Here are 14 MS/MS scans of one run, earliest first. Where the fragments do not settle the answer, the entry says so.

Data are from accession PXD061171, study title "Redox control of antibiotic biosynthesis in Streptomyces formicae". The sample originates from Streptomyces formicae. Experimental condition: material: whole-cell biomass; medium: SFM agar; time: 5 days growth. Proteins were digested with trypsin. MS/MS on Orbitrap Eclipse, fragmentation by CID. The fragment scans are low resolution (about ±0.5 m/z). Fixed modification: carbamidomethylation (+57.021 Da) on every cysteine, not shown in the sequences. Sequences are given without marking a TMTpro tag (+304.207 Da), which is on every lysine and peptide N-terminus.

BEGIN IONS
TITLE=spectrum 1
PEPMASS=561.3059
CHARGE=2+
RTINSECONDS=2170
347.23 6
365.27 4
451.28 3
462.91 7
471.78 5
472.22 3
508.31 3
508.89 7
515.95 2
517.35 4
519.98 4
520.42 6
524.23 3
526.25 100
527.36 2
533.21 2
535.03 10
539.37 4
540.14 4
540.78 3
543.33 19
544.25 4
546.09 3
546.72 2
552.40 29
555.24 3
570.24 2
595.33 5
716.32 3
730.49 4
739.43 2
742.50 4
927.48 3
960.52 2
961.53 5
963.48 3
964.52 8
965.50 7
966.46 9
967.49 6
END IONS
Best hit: TGPAVCGR, 0.50
Observed mass: 1120.597 Da
Ions assigned: 543.33 (b3-NH3), 552.40 (precursor-H2O 2+), 716.32 (y7), 730.49 (b5)

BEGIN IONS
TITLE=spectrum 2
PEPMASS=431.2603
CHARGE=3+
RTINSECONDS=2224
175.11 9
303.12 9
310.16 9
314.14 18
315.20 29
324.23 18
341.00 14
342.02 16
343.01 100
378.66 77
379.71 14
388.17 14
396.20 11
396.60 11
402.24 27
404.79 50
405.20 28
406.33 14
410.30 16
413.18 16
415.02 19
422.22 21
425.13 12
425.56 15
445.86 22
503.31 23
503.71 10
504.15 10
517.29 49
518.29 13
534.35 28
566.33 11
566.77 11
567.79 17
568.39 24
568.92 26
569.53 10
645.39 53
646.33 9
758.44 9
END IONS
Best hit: LARLETER, 0.60
Observed mass: 1290.759 Da
Ions assigned: 175.11 (y1), 324.23 (y5 2+), 388.17 (y3-NH3), 402.24 (y6 2+), 405.20 (y3), 425.56 (precursor-H2O 3+), 534.35 (y4), 645.39 (b3), 646.33 (b3 isotope), 758.44 (b4)

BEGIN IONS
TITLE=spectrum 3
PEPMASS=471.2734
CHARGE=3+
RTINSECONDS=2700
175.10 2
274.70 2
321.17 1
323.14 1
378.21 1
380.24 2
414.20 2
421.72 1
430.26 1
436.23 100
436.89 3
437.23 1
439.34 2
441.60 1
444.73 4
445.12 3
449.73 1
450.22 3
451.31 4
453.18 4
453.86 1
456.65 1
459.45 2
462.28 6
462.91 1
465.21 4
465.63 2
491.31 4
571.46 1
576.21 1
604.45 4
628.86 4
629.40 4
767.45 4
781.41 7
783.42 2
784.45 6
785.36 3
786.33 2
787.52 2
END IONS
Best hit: no confident match
Observed mass: 1410.798 Da

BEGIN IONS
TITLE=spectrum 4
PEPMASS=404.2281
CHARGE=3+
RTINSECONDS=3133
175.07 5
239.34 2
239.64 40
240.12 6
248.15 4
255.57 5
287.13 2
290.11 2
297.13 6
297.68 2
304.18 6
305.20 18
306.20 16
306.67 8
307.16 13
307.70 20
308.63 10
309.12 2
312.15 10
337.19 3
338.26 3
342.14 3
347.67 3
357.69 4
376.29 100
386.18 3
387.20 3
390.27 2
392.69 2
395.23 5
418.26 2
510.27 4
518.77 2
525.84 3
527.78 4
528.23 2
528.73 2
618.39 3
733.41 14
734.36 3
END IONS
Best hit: no confident match
Observed mass: 1209.662 Da

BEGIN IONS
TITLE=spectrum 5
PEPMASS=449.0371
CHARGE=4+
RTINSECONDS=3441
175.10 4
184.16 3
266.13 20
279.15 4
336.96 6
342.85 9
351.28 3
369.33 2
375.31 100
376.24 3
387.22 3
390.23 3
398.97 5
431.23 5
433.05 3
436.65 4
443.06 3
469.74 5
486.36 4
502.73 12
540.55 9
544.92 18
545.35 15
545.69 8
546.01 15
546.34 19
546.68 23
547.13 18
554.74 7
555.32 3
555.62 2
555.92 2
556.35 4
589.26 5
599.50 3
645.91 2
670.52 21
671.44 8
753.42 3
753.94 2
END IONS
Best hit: KRDDALVVIR, 0.90
Modified residues: only the fixed ones; Observed mass: 1792.119 Da
Ions assigned: 175.10 (y1), 369.33 (y3-H2O), 375.31 (b4 3+), 387.22 (y3), 486.36 (y4), 502.73 (b8 3+), 540.55 (b9 3+), 599.50 (y5), 670.52 (y6), 671.44 (y6 isotope)

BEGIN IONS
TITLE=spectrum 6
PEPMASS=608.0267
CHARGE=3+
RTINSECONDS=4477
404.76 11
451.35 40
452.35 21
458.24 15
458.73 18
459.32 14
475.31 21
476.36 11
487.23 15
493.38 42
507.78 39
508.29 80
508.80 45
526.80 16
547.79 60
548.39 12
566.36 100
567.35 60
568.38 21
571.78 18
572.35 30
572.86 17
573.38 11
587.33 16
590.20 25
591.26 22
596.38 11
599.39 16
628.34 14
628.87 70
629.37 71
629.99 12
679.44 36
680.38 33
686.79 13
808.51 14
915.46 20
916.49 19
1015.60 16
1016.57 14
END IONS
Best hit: unknown
Observed mass: 1821.058 Da

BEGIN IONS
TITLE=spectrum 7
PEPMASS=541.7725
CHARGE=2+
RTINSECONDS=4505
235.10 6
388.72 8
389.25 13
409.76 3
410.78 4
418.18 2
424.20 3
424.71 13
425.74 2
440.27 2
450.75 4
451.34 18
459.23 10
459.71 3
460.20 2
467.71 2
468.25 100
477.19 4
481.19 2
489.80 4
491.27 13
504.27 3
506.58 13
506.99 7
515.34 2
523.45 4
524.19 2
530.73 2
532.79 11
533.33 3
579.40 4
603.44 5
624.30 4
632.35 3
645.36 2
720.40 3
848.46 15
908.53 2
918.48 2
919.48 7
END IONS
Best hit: no peptide assigned
Observed mass: 1081.530 Da

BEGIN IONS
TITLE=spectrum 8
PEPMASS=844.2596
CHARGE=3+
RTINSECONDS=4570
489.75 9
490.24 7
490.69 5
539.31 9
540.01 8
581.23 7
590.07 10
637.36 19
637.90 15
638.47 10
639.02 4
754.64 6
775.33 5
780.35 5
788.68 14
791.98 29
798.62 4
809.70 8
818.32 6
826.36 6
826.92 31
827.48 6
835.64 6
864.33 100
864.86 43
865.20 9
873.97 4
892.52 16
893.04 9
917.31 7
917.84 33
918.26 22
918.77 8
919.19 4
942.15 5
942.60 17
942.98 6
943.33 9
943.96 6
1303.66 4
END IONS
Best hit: no peptide assigned
Observed mass: 2529.757 Da

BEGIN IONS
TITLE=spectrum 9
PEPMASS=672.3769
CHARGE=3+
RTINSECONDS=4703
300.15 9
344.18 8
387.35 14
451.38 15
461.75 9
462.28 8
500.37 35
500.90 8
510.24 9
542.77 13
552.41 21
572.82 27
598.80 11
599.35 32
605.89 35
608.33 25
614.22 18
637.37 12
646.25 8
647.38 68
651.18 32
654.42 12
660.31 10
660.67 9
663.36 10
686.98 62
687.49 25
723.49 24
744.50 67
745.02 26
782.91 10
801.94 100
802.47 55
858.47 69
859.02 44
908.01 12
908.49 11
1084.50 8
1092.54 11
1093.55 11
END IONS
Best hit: unassigned
Observed mass: 2014.109 Da

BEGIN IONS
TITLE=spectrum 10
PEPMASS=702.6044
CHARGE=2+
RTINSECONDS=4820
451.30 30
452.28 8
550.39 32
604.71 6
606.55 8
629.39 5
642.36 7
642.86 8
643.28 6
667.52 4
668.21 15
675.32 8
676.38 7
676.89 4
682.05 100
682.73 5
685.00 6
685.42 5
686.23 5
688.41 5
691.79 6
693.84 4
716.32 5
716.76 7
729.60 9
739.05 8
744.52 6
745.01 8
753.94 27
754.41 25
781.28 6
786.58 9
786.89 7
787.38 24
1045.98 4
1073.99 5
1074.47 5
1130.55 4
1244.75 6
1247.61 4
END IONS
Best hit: no confident match
Observed mass: 1403.194 Da

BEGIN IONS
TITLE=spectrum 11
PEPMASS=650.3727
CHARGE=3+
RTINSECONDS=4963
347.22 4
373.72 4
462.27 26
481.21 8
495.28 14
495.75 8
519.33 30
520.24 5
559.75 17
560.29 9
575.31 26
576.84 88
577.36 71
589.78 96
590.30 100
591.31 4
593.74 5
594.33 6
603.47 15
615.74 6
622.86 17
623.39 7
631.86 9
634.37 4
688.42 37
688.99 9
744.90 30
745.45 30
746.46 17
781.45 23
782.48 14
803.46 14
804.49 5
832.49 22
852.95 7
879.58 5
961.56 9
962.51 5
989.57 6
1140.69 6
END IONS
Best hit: no confident match
Observed mass: 1948.096 Da

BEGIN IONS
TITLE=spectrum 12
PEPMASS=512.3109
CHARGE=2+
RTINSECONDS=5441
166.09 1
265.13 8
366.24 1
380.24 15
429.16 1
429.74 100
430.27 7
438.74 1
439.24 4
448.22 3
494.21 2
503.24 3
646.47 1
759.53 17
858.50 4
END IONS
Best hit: no reliable match
Observed mass: 1022.607 Da

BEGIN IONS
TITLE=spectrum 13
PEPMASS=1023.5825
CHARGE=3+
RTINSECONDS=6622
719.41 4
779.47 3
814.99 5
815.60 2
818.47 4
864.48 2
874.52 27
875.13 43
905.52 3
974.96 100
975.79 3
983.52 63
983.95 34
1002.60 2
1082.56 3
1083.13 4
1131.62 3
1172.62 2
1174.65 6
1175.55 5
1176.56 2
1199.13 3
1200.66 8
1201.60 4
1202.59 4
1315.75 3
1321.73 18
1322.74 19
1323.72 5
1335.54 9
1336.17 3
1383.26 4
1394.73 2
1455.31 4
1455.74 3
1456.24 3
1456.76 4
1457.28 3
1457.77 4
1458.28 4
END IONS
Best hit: no confident match
Observed mass: 3067.726 Da

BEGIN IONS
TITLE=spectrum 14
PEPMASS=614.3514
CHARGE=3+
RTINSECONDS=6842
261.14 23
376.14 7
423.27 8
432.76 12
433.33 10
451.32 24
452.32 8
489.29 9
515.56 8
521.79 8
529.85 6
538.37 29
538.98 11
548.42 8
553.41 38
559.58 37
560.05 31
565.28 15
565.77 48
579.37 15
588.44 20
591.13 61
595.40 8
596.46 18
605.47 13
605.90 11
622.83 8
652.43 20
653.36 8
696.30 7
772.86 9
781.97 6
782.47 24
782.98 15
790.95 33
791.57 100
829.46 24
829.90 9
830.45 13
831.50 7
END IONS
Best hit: ACRVIGPMGSGK, 0.80
Observed mass: 1840.032 Da
Ions assigned: 376.14 (b1), 433.33 (y1-H2O), 451.32 (y1), 452.32 (y1 isotope), 529.85 (b7 2+), 652.43 (y4), 791.57 (b4)